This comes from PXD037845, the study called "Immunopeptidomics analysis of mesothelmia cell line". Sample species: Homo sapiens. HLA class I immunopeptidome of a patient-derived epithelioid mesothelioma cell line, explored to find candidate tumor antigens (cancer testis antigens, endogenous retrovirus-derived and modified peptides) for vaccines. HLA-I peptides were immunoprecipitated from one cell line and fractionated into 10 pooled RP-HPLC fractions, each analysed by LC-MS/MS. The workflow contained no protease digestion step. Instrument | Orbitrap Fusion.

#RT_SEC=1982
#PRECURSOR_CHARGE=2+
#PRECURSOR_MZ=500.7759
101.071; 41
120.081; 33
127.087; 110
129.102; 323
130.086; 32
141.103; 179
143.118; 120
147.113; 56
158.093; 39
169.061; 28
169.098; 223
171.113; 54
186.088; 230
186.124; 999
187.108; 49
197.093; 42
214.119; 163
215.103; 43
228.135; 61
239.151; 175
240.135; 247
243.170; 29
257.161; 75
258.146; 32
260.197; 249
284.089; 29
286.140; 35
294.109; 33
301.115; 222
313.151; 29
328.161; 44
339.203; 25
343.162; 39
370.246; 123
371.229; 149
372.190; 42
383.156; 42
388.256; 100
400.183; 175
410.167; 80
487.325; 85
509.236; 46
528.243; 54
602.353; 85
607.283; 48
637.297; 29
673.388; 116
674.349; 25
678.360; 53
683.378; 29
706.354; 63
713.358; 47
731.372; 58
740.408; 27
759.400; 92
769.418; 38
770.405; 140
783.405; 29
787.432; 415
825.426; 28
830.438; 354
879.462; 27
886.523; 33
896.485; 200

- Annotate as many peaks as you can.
  186.124 a2, 787.432 y7, 260.197 y2, 301.115 int NAD, 400.183 int VNAD, 214.119 b2, 371.229 y3-NH3, 770.405 y7-NH3, 370.246 y3-H2O, 673.388 y6, 388.256 y3, 602.353 y5, 487.325 y4, 328.161 b3, 197.093 b2-NH3, 101.071 Q immonium, 343.162 int DVQ, 769.418 y7-H2O, 286.140 int ADV, 243.170 y2-NH3

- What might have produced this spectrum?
  NVNADVQKL [very strong]

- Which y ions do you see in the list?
  y2, y3, y4, y5, y6 and y7.